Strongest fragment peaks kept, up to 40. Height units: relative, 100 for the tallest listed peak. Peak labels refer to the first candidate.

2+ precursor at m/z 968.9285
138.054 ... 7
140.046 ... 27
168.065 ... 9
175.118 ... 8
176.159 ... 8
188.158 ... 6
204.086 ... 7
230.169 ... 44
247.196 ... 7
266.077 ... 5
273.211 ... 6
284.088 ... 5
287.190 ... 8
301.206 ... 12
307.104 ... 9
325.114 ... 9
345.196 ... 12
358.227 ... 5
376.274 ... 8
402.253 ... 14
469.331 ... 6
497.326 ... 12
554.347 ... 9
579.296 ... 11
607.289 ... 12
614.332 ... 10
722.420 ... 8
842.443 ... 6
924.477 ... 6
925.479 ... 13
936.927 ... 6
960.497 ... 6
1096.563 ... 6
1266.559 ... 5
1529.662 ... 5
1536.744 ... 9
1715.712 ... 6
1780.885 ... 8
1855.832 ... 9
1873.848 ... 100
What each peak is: y1+ = 175.118; cleaved tag = 230.169; b1+ = 345.196; a3+ = 579.296; b3+ = 607.289; parent-CH4SO++ = 936.927
Sequences that fit:
* [+229.1629]-DFDNNESIM[+15.9949]SGSYGR	0.60
Measured neutral mass: 1935.842 Da

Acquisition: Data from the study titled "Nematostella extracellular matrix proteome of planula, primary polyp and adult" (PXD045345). Source organism: Nematostella vectensis. The sample was digested using trypsin. What were the spectra measured on? Q Exactive.